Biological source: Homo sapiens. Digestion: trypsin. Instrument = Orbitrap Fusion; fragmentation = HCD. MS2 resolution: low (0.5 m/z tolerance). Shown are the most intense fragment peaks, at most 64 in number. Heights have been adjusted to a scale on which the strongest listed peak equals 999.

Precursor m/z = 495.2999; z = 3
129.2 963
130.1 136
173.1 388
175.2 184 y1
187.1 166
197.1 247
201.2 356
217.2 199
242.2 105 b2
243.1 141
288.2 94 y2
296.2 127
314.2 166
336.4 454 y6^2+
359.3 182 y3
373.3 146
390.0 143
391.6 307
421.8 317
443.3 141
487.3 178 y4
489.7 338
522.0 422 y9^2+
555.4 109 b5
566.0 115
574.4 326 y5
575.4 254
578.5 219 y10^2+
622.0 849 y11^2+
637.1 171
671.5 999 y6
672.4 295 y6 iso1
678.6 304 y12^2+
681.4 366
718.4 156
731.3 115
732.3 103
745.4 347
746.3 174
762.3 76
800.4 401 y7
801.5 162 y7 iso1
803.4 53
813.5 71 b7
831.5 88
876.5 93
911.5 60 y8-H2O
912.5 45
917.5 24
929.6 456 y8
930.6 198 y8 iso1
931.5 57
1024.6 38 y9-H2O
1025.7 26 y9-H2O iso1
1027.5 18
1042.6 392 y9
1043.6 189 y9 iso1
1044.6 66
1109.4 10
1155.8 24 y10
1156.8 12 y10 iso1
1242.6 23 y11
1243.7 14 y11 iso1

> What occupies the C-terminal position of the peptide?
R, that is, arginine.

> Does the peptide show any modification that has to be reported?
No, none.

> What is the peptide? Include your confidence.
KISILEEPSKALR
Conf.: 0.99